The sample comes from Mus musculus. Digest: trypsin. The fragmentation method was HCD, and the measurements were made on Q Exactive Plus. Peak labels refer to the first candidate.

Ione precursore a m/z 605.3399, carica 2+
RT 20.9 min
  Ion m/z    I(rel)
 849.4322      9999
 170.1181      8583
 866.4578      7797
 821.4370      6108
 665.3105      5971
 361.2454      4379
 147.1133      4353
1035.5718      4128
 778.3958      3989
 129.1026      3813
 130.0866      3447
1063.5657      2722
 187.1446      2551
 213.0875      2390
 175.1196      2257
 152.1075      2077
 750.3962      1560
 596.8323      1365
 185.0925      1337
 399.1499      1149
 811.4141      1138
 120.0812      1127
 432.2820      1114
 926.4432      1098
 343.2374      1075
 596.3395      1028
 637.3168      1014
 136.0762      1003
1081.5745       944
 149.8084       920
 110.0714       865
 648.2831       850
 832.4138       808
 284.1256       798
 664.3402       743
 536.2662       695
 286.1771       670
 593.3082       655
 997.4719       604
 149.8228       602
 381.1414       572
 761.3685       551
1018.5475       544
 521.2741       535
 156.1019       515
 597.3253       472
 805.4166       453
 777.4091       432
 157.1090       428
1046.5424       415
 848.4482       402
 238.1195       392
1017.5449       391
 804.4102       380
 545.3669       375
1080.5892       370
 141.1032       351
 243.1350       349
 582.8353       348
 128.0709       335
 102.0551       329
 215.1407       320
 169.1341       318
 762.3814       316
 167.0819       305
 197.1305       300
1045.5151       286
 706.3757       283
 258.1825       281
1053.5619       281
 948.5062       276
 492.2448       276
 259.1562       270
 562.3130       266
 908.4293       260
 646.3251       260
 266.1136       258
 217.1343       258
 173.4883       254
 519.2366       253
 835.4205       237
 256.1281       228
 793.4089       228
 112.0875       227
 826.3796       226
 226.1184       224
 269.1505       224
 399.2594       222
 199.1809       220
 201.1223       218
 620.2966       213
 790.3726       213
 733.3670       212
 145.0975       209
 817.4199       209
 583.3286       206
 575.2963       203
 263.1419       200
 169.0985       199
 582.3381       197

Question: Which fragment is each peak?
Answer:
ion	m/z
imm E	102.0551
imm R-NH3	112.0875
imm F	120.0812
y1-H2O	129.1026
y1-NH3	130.0866
y1	147.1133
int(EL-CO)	215.1407
int(EL)	243.1350
int(AK(+86.04)-CO)	258.1825
int(AK(+86.04))	286.1771
y2-H2O	343.2374
y2	361.2454
int(LAK(+86.04))	399.2594
y3	432.2820
b4-NH3	519.2366
b4	536.2662
y4	545.3669
precursor-H2O++	596.3395
a5	637.3168
b5-NH3	648.2831
b5	665.3105
a6	750.3962
b6-NH3	761.3685
b6	778.3958
a7	821.4370
b7	849.4322
a8	1035.5718
b8-NH3	1046.5424
y8	1053.5619
b8	1063.5657

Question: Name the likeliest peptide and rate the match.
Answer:
* RFTMELAK(+86.04)K | 90%

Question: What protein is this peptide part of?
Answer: Glutamate dehydrogenase 1, mitochondrial (Glud1, P26443), residues 204 to 212.